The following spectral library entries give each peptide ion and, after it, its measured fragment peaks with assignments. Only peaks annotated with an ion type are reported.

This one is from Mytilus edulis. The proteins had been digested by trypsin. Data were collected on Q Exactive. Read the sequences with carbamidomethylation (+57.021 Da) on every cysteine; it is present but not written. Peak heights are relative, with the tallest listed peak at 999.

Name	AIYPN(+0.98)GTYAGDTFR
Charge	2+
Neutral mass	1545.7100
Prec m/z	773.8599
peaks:
1199.528 ... 557 y11
1102.476 ... 802 y10
1084.460 ... 76 y10-H2O
987.449 ... 536 y9
930.421 ... 127 y8
829.379 ... 297 y7
681.800 ... 101 y12(2+)
666.317 ... 240 y6
600.267 ... 999 y11(2+)
595.283 ... 218 y5
591.263 ... 162 y11-H2O(2+)
423.233 ... 297 y3
213.086 ... 113 int. PN(+0.98)
185.128 ... 148 b2
175.118 ... 163 y1
157.133 ... 219 a2
136.075 ... 665 imm Y
120.080 ... 113 imm F
$$$$
Confidence in the match: very high

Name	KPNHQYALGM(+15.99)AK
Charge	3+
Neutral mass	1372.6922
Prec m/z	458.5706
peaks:
769.391 ... 183 y7
705.390 ... 258 y7-CH4SO
606.328 ... 328 y6
605.319 ... 148 b5
588.288 ... 119 b5-NH3
542.329 ... 339 y6-CH4SO
535.292 ... 298 y5
477.262 ... 335 b4
471.291 ... 342 y5-CH4SO
460.231 ... 181 b4-NH3
422.206 ... 345 y4
420.214 ... 120 b7(2+)
358.208 ... 324 y4-CH4SO
349.159 ... 175 int. PNH
303.161 ... 162 b5(2+)
294.648 ... 151 b5-NH3(2+)
266.124 ... 99 int. HQ
252.108 ... 93 int. NH
239.132 ... 101 b4(2+)
218.149 ... 271 y2
147.113 ... 349 y1
136.076 ... 694 imm Y
130.086 ... 285 y1-NH3
129.102 ... 949 y1-H2O
110.071 ... 999 imm H
101.071 ... 395 imm Q
$$$$
Confidence in the match: very high

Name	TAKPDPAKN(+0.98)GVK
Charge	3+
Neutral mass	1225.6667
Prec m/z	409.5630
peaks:
926.502 ... 59 y9
714.414 ... 159 y7
617.361 ... 122 y6
568.306 ... 24 int. PAKN(+0.98)GV
546.325 ... 60 y5
527.795 ... 64 y10(2+)
513.269 ... 205 b5
509.274 ... 17 int. PDPAK
495.262 ... 17 b5-H2O
463.748 ... 77 y9(2+)
418.231 ... 116 y4
412.219 ... 61 int. AKPD
400.221 ... 28 y4-H2O
357.711 ... 294 y7(2+)
341.182 ... 78 b7(2+)
303.203 ... 184 y3
301.186 ... 34 b3
297.192 ... 35 int. AKP
257.134 ... 17 b5(2+)
244.130 ... 16 int. KN(+0.98)
213.087 ... 112 int. PD
200.139 ... 91 int. AK
185.092 ... 57 int. PD-CO
173.092 ... 35 b2
169.098 ... 23 int. PA
147.113 ... 174 y1
145.097 ... 168 a2
141.102 ... 70 int. PA-CO
130.086 ... 117 y1-NH3
129.102 ... 999 y1-H2O
$$$$
Confidence in the match: very high

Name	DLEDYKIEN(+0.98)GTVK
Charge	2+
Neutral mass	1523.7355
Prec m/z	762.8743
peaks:
1296.614 ... 88 y11
1167.578 ... 157 y10
1052.564 ... 163 y9
1006.468 ... 88 b8
889.504 ... 253 y8
877.424 ... 138 b7
860.405 ... 120 b7-NH3
648.318 ... 271 y6
639.810 ... 92 y11-H2O(2+)
636.246 ... 107 b5
630.308 ... 136 y6-H2O
519.276 ... 362 y5
473.187 ... 245 b4
408.140 ... 173 int. EDY
404.250 ... 279 y4
358.161 ... 160 b3
292.164 ... 99 int. YK
246.181 ... 151 y2
245.076 ... 126 int. ED
229.118 ... 445 b2
201.123 ... 999 a2
147.113 ... 393 y1
136.075 ... 972 imm Y
130.086 ... 241 y1-NH3
129.102 ... 749 y1-H2O
$$$$
Confidence in the match: very high

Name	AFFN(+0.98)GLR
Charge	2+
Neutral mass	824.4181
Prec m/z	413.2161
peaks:
754.391 ... 11 y6
607.318 ... 329 y5
590.290 ... 36 y5-NH3
460.250 ... 315 y4
443.226 ... 57 y4-NH3
442.238 ... 11 y4-H2O
345.223 ... 263 y3
328.197 ... 11 y3-NH3
304.163 ... 10 y5(2+)
271.175 ... 12 y2-NH3
219.113 ... 69 b2
191.117 ... 462 a2
175.118 ... 91 y1
158.092 ... 33 y1-NH3
120.081 ... 999 imm F
86.097 ... 123 imm L/I
$$$$
Confidence in the match: very high

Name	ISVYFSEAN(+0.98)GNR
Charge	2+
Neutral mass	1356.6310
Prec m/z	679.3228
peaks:
1244.557 ... 190 y11
1157.520 ... 167 y10
1058.451 ... 786 y9
895.388 ... 906 y8
748.320 ... 808 y7
661.285 ... 190 y6
532.246 ... 372 y5
515.219 ... 56 y5-NH3
461.209 ... 348 y4
444.180 ... 83 y4-NH3
443.200 ... 82 y4-H2O
350.171 ... 94 int. SVY
346.182 ... 999 y3
311.139 ... 121 int. YF
300.191 ... 81 b3
283.143 ... 192 int. YF-CO
282.180 ... 488 b3-H2O
272.133 ... 57 y2-NH3
263.138 ... 95 int. VY
235.143 ... 213 int. VY-CO
201.123 ... 348 b2
187.107 ... 119 int. SV
183.113 ... 174 b2-H2O
175.119 ... 173 y1
173.128 ... 189 a2
159.112 ... 79 int. SV-CO
136.075 ... 544 imm Y
120.080 ... 172 imm F
$$$$
Confidence in the match: very high